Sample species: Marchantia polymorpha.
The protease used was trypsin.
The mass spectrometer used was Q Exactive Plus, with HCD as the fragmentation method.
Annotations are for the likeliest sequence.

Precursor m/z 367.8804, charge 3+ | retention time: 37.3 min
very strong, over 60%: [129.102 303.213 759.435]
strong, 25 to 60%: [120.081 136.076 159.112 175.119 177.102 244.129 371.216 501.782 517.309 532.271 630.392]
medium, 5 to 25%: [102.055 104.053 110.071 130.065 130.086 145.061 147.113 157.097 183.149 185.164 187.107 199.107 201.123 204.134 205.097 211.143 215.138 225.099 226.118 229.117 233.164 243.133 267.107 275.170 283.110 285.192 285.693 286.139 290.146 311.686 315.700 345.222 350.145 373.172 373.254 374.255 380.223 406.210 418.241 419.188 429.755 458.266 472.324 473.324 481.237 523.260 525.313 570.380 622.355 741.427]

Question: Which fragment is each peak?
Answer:
303.21,y2
129.10,int. GV-CO
759.44,y6
175.12,y1
630.39,y5
517.31,y4
159.11,a2
244.13,b3
501.78,y9++
371.22,y6-H2O++
157.10,int. GV
418.24,y3
187.11,b2
458.27,y8++
373.17,int. SGVE
286.14,int. GVE
145.06,int. SG
102.06,imm E
741.43,y6-H2O
215.14,int. EL-CO
380.22,y6++
229.12,int. VE
201.12,int. VE-CO
226.12,b3-H2O
429.76,y7++
243.13,int. EL
315.70,y5++

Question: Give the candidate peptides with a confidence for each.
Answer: VSGVELVDKR
Chance of being right: 0.99

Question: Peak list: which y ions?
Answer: y1, y2, y3, y4, y5, y6, y7, y8 and y9.

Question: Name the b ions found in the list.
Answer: b2 and b3.